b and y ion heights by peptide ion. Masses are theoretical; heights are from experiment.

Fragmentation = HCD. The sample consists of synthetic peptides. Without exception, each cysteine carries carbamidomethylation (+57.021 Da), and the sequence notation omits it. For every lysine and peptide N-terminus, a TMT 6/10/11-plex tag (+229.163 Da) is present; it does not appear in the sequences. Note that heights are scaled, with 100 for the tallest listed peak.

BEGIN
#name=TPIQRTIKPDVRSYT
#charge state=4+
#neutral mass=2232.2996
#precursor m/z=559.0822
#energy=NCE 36
120.066 / 4 [y1]
283.129 / 2 [y2]
331.218 / 16 [b1]
413.261 / 6 [b5²⁺]
419.209 / 1 [y7²⁺]
463.785 / 1 [b6²⁺]
466.306 / 8 [b8³⁺]
536.999 / 100 [b10³⁺]
541.355 / 9 [b3]
570.022 / 4 [b11³⁺]
597.838 / 3 [y8²⁺]
625.330 / 29 [y5]
635.037 / 5 [y14³⁺]
654.380 / 4 [y9²⁺]
669.413 / 2 [b4]
704.904 / 4 [y10²⁺]
705.421 / 4 [b14³⁺]
837.410 / 3 [y7]
END

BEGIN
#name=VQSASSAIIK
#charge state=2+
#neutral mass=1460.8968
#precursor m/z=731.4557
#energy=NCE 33
329.239 / 57 [b1]
376.276 / 100 [y1]
457.297 / 34 [b2]
489.360 / 39 [y2]
544.329 / 18 [b3]
602.444 / 18 [y3]
615.366 / 19 [b4]
673.481 / 13 [y4]
702.398 / 18 [b5]
760.513 / 16 [y5]
789.430 / 12 [b6]
847.545 / 21 [y6]
860.468 / 28 [b7]
918.582 / 12 [y7]
973.552 / 36 [b8]
1005.614 / 23 [y8]
1086.636 / 25 [b9]
1133.673 / 33 [y9]
END

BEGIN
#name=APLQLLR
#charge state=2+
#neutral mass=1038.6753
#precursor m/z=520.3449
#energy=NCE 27
175.119 / 94 [y1]
288.203 / 4 [y2]
301.207 / 100 [b1]
370.245 / 3 [y6²⁺]
401.287 / 2 [y3]
639.403 / 20 [b4]
739.482 / 47 [y6]
752.487 / 24 [b5]
865.571 / 28 [b6]
END

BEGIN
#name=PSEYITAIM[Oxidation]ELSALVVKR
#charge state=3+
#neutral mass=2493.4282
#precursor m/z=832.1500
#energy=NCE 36
175.119 / 48 [y1]
316.226 / 9 [y3²⁺]
414.255 / 13 [b2]
501.337 / 9 [y7²⁺]
532.377 / 10 [y2]
543.298 / 32 [b3]
557.879 / 43 [y8²⁺]
622.400 / 23 [y9²⁺]
631.445 / 26 [y3]
706.361 / 40 [b4]
730.514 / 13 [y4]
819.445 / 49 [b5]
838.503 / 10 [y13²⁺]
843.598 / 26 [y5]
914.635 / 26 [y6]
920.493 / 53 [b6]
991.530 / 100 [b7]
1001.667 / 64 [y7]
1104.614 / 66 [b8]
1114.751 / 29 [y8]
1160.666 / 18 [b17²⁺]
1243.794 / 36 [y9]
END

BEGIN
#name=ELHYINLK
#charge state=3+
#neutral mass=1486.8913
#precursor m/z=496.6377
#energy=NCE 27
302.205 / 2 [y3²⁺]
305.182 / 69 [b3²⁺]
358.747 / 2 [y4²⁺]
359.213 / 4 [b1]
376.276 / 32 [y1]
386.713 / 100 [b4²⁺]
440.279 / 2 [y5²⁺]
443.255 / 30 [b5²⁺]
472.297 / 11 [b2]
489.360 / 25 [y2]
500.277 / 41 [b6²⁺]
508.808 / 1 [y6²⁺]
556.819 / 9 [b7²⁺]
565.350 / 2 [y7²⁺]
603.403 / 85 [y3]
609.356 / 53 [b3]
716.487 / 29 [y4]
772.419 / 10 [b4]
879.550 / 5 [y5]
885.503 / 2 [b5]
END

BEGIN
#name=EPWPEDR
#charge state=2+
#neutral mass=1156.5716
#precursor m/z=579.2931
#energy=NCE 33
175.119 / 96 [y1]
290.146 / 77 [y2]
359.213 / 100 [b1]
400.190 / 2 [y6²⁺]
456.266 / 8 [b2]
516.241 / 16 [y4]
642.345 / 41 [b3]
702.321 / 3 [y5]
739.398 / 1 [b4]
799.373 / 60 [y6]
868.440 / 23 [b5]
983.467 / 19 [b6]
END